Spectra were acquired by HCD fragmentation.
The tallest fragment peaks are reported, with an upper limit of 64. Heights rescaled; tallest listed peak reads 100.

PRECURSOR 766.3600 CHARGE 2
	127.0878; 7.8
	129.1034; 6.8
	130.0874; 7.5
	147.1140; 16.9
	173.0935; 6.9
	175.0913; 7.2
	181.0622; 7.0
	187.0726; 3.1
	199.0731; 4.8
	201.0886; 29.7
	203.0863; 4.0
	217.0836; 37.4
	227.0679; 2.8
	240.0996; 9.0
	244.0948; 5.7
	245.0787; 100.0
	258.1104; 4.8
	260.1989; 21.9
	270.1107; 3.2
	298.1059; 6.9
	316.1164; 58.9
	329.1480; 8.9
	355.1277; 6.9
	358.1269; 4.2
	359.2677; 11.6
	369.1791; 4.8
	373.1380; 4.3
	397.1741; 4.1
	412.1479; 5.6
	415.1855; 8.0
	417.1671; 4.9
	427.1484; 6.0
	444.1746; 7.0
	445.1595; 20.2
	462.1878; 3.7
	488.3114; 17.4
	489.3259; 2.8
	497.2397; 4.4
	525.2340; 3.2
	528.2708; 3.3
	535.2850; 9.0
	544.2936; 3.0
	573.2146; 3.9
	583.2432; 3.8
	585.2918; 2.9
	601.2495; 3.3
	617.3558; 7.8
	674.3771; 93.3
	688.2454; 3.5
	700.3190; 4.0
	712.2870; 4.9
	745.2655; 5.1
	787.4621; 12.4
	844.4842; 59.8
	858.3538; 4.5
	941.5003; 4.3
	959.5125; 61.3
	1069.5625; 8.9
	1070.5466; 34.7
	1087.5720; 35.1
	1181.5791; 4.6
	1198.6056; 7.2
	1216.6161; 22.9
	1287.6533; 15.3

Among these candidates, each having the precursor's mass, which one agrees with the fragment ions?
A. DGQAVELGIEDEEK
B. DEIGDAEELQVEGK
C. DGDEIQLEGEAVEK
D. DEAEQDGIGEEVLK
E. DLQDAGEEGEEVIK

(D)

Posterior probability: 0.99
Identified fragments: 129.1034 y1-18; 130.0874 y1-17; 147.1140 y1; 173.0935 internal-EA-28; 187.0726 internal-GE; 201.0886 internal-EA; 217.0836 a2; 227.0679 b2-18; 240.0996 internal-EQ-18; 244.0948 internal-QD; 245.0787 b2; 258.1104 internal-EQ; 260.1989 y2; 298.1059 b3-18; 316.1164 b3; 329.1480 internal-AEQ; 355.1277 internal-EQD-18; 359.2677 y3; 373.1380 internal-EQD; 415.1855 internal-GEEV; 417.1671 a4; 427.1484 b4-18; 444.1746 internal-AEQD; 445.1595 b4; 488.3114 y4; 535.2850 y10-18^2; 544.2936 y10^2; 573.2146 b5; 617.3558 y5; 674.3771 y6; 688.2454 b6; 745.2655 b7; 787.4621 y7; 844.4842 y8; 858.3538 b8; 941.5003 y9-18; 959.5125 y9; 1069.5625 y10-18; 1070.5466 y10-17; 1087.5720 y10; 1198.6056 y11-18; 1216.6161 y11; 1287.6533 y12